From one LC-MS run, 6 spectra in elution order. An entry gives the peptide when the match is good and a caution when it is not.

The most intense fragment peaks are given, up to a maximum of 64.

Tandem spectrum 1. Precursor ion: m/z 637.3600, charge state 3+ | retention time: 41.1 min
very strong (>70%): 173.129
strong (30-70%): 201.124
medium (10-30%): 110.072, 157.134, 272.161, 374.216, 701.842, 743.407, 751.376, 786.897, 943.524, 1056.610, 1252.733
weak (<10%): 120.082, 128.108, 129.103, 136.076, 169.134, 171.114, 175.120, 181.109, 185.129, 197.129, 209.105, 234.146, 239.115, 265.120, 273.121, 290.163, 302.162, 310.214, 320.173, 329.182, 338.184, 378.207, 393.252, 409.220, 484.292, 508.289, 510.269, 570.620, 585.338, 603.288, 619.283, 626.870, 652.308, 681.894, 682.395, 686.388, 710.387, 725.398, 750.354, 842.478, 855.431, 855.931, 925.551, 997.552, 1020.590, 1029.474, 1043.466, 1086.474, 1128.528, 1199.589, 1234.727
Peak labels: y2 +SK (234.146), y4 +HI (484.292), y5 +T (585.338), y6 +T (686.388), y7 +G (743.407), y8 +V (842.478), y9 +T (943.524), y10 +L (1056.610), y12 +PV (1252.733), y12^2 (626.870), b2 +SI (201.124), b3 +A (272.161), y1-18 (129.103), y7-18 (725.398), y12-18 (1234.727), a2 (173.129), int IA-28 (157.134), int PV-28 (169.134), int IG (171.114), int IA (185.129), int PV (197.129), int TH (239.115), int PVL (310.214), int HIS-18 (320.173), int AIGS (329.182), int HIS (338.184), immonium H (110.072)
First choice: SIAIGSQ[Deamidated]PVLTVGTTHISK
Confidence: 0.95
Could also be: n/a
Modifications: deamidation on Q7
Monoisotopic mass: 1909.0520 Da
Residues the ladder does not order: S1-I2, I4-Q7, P8-V9, H16-I17, S18-K19

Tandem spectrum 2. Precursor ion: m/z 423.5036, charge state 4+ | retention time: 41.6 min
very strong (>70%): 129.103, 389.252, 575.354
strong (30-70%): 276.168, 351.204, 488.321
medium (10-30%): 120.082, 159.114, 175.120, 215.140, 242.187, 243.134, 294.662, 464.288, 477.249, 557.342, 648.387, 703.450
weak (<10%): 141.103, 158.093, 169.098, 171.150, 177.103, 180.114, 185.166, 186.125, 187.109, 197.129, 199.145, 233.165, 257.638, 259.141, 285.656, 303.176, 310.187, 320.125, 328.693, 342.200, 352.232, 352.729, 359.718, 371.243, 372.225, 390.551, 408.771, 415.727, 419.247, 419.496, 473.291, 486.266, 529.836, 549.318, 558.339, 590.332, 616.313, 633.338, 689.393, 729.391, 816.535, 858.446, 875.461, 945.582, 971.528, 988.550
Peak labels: y1 +R (175.120), y2 +T (276.168), y3 +L (389.252), y4 +V (488.321), y5 +S (575.354), y6 +K (703.450), y6^2 (352.232), y7 +L (816.535), y7^2 (408.771), y8 +E (945.582), y8^2 (473.291), y9^2 +L (529.836), y12^2 +DGF (689.393), b2 +KG (186.125), b5 +KDG (486.266), b6 +F (633.338), b8 +LE (875.461), b9 +L (988.550), y1-17 (158.093), y2-17 (259.141), y3-18 (371.243), y3-17 (372.225), y5-18 (557.342), y8-18^2 (464.288), b2-17 (169.098), b6-17 (616.313), b7-17 (729.391), b8-17 (858.446), b9-17 (971.528), p-17^4 (419.247), int SV-28 (159.114), int SV (187.109), int LT-18 (197.129), int LT (215.140), int LK (242.187), int LE (243.134), int DGF (320.125), immonium F (120.082), p-17^4 isotope (419.496)
First choice: KGKDGFLELKSVLTR
Confidence: 0.99
Could also be: n/a
Modifications: none
Monoisotopic mass: 1689.9778 Da
Residues the ladder does not order: K1-G2, D4-G5

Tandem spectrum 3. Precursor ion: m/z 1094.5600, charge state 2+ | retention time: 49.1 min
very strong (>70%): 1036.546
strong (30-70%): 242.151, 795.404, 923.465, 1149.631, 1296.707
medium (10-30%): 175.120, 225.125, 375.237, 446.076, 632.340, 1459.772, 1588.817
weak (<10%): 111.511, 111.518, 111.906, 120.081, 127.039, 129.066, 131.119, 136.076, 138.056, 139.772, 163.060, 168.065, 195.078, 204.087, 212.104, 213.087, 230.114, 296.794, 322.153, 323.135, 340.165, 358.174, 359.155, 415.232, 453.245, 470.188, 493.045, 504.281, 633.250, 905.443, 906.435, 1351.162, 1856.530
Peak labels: y1 +R (175.120), y3 +SL (375.237), y4 +E (504.281), y5 +Q (632.340), y6 +Y (795.404), y7 +Q (923.465), y8 +I (1036.546), y9 +I (1149.631), y10 +F (1296.707), y11 +Y (1459.772), y12 +E (1588.817), b2 +LQ (242.151), y7-17 (906.435), b2-17 (225.125), b4-18 (453.245), int QT-18 (212.104), int QT (230.114), int QQT-18 (340.165), int QQT (358.174), int TQE (359.155), immonium F (120.081), immonium Y (136.076)
First choice: LQQTQEYFIIQYQESLR picked at isotope +1
Confidence: 0.85
Could also be: n/a
Modifications: none
Monoisotopic mass: 2186.1008 Da
Residues the ladder does not order: L1-Q2, Q3-Q5, S15-L16

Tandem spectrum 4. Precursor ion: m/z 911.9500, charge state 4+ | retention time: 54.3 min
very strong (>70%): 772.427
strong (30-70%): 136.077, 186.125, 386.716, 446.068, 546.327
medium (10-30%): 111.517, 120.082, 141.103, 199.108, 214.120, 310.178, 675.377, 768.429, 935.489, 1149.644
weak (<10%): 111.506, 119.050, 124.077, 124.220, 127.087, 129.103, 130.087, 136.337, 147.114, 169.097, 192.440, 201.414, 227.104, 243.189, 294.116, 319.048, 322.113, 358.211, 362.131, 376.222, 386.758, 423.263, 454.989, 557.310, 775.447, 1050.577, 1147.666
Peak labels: y1 +K (147.114), y3 +QT (376.222), y5 +GI (546.327), y6 +E (675.377), y7 +P (772.427), y7^2 (386.716), y8 +Y (935.489), y1-18 (129.103), y1-17 (130.087), y3-18 (358.211), int PE-28 (199.108), int PE (227.104), immonium Y (136.077)
First choice: WTLHLRNMSC[Carbamidomethyl]SVSGRYEC[Carbamidomethyl]M[Oxidation]LVLYPEGIQTK
Confidence: 0.30
Could also be: WTLHLRNM[Oxidation]SC[Carbamidomethyl]SVSGRYEC[Carbamidomethyl]MLVLYPEGIQTK (confidence 0.30)

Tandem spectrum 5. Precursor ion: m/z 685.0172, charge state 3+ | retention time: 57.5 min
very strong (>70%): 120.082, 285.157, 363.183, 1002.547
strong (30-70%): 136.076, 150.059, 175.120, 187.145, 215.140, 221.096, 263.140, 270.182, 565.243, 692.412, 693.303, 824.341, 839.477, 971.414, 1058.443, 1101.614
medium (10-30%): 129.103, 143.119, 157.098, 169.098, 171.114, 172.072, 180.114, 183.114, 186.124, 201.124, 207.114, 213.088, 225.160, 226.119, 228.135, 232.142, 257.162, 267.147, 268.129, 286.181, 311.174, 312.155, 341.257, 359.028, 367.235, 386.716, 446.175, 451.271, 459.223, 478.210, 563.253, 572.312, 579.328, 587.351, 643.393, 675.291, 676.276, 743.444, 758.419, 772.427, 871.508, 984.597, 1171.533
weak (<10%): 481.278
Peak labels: y1 +R (175.120), y2 +G (232.142), y3 +M (363.183), y4 +D (478.210), y5 +S (565.243), y6 +Q (693.303), y7 +M (824.341), y8 +F (971.414), y9 +S (1058.443), y10 +I (1171.533), b2 +NG (172.072), b3 +L (285.157), y6-18 (675.291), y6-17 (676.276), b3-18 (267.147), b3-17 (268.129), b5-18 (451.271), a3 (257.162), int GIG (228.135), int IGV (270.182), immonium F (120.082)
First choice: NGLLASGIGVISFMQSDMGR
Confidence: 0.99
Could also be: n/a
Modifications: none
Monoisotopic mass: 2052.0132 Da
Residues the ladder does not order: N1-G2, L4-V10

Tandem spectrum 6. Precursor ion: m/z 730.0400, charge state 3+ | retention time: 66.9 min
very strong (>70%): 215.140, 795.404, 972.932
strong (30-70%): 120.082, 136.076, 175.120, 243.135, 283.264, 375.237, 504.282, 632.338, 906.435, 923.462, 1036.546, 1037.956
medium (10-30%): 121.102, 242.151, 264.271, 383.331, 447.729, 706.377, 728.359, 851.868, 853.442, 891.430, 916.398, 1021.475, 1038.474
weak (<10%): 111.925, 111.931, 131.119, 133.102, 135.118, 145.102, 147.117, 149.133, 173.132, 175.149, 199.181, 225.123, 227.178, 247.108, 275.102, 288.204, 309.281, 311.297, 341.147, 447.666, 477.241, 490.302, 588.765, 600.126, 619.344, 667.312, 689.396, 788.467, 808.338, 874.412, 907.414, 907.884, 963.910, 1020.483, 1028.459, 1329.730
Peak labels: y1 +R (175.120), y2 +L (288.204), y3 +S (375.237), y4 +E (504.282), y5 +Q (632.338), y6 +Y (795.404), y7 +Q (923.462), y8 +I (1036.546), b2 +LQ (242.151), b6 (728.359), b7 +Y (891.430), y7-17 (906.435), b2-17 (225.123), b8-18 (1020.483), b8-17 (1021.475), int II-28 (199.181), int II (227.178), immonium F (120.082), immonium Y (136.076)
First choice: LQQTQEYFIIQYQESLR picked at isotope +1
Confidence: 0.85
Could also be: n/a
Modifications: none
Monoisotopic mass: 2186.1008 Da
Residues the ladder does not order: L1-Q2, Q3-E6, F8-I9

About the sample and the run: Biological source: Homo sapiens. Proteins were subjected to digestion with trypsin. Method used for fragmentation: HCD.